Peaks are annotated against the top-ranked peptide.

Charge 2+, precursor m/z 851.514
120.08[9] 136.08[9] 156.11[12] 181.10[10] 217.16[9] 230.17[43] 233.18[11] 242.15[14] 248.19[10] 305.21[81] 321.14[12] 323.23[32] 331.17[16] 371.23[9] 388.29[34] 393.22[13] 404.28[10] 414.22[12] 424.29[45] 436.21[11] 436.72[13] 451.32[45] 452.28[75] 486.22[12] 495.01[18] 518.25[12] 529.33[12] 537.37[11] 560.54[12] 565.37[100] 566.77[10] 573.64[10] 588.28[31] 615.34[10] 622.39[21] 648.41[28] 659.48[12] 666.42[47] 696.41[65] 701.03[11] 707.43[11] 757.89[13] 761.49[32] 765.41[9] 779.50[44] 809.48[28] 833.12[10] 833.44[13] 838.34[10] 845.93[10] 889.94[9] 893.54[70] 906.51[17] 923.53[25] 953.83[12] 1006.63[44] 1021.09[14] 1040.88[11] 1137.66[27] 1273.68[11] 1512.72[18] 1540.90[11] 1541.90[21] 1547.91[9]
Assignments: 451.32 y1 +K[TMTpro], 696.41 y3 +MN, 809.48 y4 +I, 923.53 y5 +N, 452.28 b1 +[TMTpro]-F, 565.37 b2 +L, 666.42 b3 +T, 779.50 b4 +I, 893.54 b5 +N, 1006.63 b6 +I, 1137.66 b7 +M, 906.51 y5-NH3, 648.41 b3-H2O, 761.49 b4-H2O, 424.29 a1, 537.37 a2, 120.08 imm. F, 305.21 tag ion
Top hit: [TMTpro]-FLTINIMNK[TMTpro]
Match probability: 99%
Modified residues: a TMTpro tag on the N-terminus and a TMTpro tag on K9; Share of listed intensity explained: 55%; Backbone bonds with an ion: 8 of 8

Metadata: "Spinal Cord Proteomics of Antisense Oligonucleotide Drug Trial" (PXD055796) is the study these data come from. The sample under study is from Homo sapiens. The sample: run type: fraction series; material: spinal cord tissue; extract: high-pH reversed-phase peptide fraction; fraction: 57. Protein cleavage by trypsin. Acquisition: HCD on Orbitrap Astral.